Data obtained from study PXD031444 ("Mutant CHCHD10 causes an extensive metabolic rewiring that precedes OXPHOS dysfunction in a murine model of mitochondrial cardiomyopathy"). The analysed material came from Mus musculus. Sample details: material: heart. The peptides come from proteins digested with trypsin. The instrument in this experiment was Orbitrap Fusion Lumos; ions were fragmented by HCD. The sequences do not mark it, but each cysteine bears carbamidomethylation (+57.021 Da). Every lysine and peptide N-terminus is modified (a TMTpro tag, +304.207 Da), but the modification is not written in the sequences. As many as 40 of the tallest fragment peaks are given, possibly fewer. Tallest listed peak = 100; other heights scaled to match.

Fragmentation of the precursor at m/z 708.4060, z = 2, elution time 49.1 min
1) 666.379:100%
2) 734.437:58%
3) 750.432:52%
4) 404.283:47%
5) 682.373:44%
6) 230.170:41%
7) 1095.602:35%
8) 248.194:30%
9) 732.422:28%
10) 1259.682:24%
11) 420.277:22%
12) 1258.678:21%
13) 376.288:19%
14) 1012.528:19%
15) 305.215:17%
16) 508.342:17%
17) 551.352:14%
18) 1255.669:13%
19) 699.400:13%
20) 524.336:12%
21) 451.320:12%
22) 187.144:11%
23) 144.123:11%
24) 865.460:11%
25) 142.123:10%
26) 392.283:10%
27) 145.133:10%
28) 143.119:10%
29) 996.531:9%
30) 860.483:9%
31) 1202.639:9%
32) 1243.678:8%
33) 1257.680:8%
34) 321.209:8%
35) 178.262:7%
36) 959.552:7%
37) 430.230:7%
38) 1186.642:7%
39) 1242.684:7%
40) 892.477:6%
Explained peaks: 451.320 y1 +K, 508.342 y2 +G, 750.432 y4 +P(ox)E, 865.460 y5 +D, 1012.528 y6 +F, 404.283 b1 +V, 551.352 b2 +F, 666.379 b3 +D, 732.422 y4-H2O, 376.288 a1, 699.400 prec-H2O²⁺, 305.215 whole tag
Proposed sequence: VFDP(ox)EGK (prob. 0.55)
Measured neutral mass: 1414.797 Da